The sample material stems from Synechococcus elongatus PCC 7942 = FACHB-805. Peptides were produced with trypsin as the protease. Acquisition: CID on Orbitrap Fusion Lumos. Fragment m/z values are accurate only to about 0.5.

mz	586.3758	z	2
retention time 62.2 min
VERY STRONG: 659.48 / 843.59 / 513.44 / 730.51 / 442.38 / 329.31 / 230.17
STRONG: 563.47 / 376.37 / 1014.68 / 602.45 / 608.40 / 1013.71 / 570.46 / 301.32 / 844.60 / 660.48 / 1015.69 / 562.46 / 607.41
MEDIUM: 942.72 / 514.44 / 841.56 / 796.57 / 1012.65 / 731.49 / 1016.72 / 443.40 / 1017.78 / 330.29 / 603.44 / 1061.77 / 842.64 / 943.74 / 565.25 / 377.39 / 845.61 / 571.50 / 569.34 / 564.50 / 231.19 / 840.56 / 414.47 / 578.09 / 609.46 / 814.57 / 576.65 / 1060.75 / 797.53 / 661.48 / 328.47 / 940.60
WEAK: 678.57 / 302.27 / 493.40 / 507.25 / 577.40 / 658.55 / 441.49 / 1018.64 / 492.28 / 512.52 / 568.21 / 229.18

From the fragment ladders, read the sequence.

The precursor ion at m/z 586.3758 carries charge 2+, so its neutral mass is 1170.737 Da.

y ions in order from the C-terminus, measured from water plus a proton (19.018):
y1 376.37: +357.35 = K(+229.16)
y3 602.45: +226.08 = a gap that could be E + P, or L/I + L/I
y4 659.48: +57.03 = G
y5 730.51: +71.03 = A
y6 843.59: +113.08 = L/I
Last y -> MH+ (whole peptide): 328.15 = V with the terminal +229.16

With a proton (1.007) as the starting point, the b ladder from the N-terminus reads:
b1 329.31: +328.30 = V with the terminal +229.16
b2 442.38: +113.07 = L/I
b3 513.44: +71.06 = A
b4 570.46: +57.02 = G
b6 796.57: +226.11 = a gap that could be E + P, or L/I + L/I
Whole peptide (MH+, less water) minus the last b ion: 357.16 = K(+229.16)

What the steps support is [TMT6plex]-VLAG(226.11 Da)K[TMT6plex]; they leave the rest open. Mass does not tell L from I, so L stands for either.

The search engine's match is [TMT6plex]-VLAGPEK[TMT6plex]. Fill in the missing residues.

PE accounts for the 226.11 gap (calc. 226.095).
Peptide mass: 1170.738 Da (calculated).

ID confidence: 95%
Interpreted peaks: y1 376.37, y3 602.45, y4 659.48, y5 730.51, y6 843.59, b1 329.31, b2 442.38, b3 513.44, b4 570.46, b6 796.57, a1 301.32, a2 414.47, y1 13C 377.39, b2 13C 443.40, b3 13C 514.44, b4 13C 571.50, y3 13C 603.44, y4 13C 660.48, y5 13C 731.49, b6 13C 797.53, y6 13C 844.60